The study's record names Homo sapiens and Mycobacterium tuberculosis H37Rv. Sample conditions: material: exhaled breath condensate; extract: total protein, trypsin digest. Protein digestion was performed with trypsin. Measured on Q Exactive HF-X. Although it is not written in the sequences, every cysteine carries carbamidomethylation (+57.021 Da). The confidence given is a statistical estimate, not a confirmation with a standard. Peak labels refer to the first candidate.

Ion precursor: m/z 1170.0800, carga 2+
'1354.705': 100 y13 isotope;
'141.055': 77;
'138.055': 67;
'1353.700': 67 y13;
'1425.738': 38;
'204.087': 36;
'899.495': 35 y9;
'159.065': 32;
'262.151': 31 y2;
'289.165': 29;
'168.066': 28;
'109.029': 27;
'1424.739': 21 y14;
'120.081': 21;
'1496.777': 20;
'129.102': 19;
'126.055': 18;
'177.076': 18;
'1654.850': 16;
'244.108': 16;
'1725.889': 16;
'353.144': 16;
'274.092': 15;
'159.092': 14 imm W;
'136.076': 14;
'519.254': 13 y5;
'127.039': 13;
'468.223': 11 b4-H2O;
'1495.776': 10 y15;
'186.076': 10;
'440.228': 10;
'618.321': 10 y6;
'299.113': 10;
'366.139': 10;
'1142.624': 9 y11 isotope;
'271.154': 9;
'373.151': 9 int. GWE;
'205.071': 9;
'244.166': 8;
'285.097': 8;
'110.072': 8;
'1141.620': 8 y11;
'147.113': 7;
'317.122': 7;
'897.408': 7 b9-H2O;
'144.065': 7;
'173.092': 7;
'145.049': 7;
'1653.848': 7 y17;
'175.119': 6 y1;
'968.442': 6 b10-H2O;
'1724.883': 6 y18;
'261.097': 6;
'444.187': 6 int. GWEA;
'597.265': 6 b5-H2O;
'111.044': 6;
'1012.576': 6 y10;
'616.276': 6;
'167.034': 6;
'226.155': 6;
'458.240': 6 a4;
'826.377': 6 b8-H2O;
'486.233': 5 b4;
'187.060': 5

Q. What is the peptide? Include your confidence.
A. EIGWEAGTAAPDEIPALVAADSR [99%]

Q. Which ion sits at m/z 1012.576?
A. m/z 1012.576, ion y10, the last 10 residues (IPALVAADSR), charge 1+.

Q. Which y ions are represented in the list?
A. y1, y2, y5, y6, y9, y10, y11, y13, y14, y15, y17 and y18.

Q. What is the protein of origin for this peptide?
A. ESX-3 secretion system protein EccE3 (eccE3, P9WJE5, Mycobacterium tuberculosis), residues 173 to 195.